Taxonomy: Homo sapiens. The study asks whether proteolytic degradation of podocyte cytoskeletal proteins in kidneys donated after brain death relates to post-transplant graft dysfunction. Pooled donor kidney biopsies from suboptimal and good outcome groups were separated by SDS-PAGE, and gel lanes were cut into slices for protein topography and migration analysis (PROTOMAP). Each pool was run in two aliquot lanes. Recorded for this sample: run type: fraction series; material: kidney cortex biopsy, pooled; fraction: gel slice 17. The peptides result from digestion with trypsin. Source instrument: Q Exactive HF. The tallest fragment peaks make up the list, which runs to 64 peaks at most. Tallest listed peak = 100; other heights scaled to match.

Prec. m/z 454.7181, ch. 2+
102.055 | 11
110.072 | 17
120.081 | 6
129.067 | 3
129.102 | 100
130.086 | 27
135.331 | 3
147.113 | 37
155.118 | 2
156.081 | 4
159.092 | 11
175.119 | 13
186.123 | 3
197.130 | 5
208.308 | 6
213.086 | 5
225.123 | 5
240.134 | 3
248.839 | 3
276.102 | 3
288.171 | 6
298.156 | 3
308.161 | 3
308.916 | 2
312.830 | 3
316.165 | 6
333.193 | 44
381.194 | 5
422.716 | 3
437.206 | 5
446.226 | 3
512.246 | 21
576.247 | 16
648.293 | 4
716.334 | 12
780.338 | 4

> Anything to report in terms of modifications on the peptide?
Yes, this peptide carries oxidation on M3.

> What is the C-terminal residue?
K (lysine).

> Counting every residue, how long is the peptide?
The peptide is 8 residues long.

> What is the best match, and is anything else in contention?
KGM(ox)AGDWK (prob. 99%)

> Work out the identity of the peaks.
129.102 = y(1)-H2O, 333.193 = y(2), 147.113 = y(1), 130.086 = y(1)-NH3, 512.246 = b(6)-CH4SO, 576.247 = b(6), 716.334 = y(7)-CH4SO, 159.092 = imm W, 316.165 = y(2)-NH3, 780.338 = y(7), 276.102 = GM(ox)A internal, 186.123 = b(2)

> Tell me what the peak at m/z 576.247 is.
mz=576.247; ion=b(6); description=the first 6 residues (KGMAGD), charge 1+

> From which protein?
Sulfotransferase 1A1 (SULT1A1, P50225), residues 258 to 265 (other genes whose proteins hold it: 2).

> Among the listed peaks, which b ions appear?
b2 and b6.